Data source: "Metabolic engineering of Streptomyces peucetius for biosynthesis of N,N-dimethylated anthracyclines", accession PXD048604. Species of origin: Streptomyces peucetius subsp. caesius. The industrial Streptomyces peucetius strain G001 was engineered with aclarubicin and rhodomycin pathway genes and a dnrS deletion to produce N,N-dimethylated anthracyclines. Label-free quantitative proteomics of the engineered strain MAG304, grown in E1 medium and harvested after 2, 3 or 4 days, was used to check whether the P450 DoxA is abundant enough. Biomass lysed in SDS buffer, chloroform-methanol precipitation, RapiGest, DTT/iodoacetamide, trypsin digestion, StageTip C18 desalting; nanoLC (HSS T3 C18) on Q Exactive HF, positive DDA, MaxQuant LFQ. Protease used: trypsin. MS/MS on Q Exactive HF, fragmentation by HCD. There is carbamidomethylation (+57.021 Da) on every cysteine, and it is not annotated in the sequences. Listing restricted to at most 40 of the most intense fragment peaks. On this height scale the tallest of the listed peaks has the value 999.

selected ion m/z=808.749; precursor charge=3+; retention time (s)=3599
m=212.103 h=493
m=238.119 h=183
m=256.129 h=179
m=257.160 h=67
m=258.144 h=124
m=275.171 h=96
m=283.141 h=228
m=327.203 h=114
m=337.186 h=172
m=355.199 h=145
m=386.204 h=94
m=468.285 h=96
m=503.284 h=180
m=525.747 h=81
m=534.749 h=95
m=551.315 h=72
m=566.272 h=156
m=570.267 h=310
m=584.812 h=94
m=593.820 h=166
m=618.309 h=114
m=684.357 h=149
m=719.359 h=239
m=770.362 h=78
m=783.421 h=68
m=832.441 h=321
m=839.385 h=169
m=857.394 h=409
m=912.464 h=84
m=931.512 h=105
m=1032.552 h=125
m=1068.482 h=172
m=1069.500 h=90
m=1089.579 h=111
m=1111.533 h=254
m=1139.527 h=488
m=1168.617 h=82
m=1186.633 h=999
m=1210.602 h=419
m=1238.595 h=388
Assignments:
275.171  y(2) +QK
503.284  y(4) +VE
618.309  y(5) +D
719.359  y(6) +T
832.441  y(7) +L
931.512  y(8) +V
1032.552  y(9) +T
1089.579  y(10) +G
1186.633  y(11) +P
593.820  y(11)^2
566.272  b(4)
770.362  b(6) +FG
857.394  b(7) +S
1068.482  b(9) +PN
534.749  b(9)^2
1139.527  b(10) +A
570.267  b(10)^2
1238.595  b(11) +V
257.160  y(2)-H2O
258.144  y(2)-NH3
386.204  y(3)-H2O
1168.617  y(11)-H2O
584.812  y(11)-H2O^2
839.385  b(7)-H2O
525.747  b(9)-H2O^2
1111.533  a(10)
1210.602  a(11)
212.103  int. PN
238.119  int. PGT-H2O
256.129  int. PGT
283.141  int. PNA
355.199  int. VPGT
468.285  int. PGTVL
Candidate: FRFDFGSPNAVPGTVLTDVEQK 99%
Modified residues: none
Formula: C110H166N28O34
Theoretical neutral mass: 2423.2121 Da
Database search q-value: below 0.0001
Protein match: Alanine--tRNA ligase (alaS, A0ABY6I5S0)
Species: Streptomyces peucetius
Observed mass: 2423.225 Da
Stretches of unproven order: F1-D4, F5-G6, P8-N9, V19-E20, Q21-K22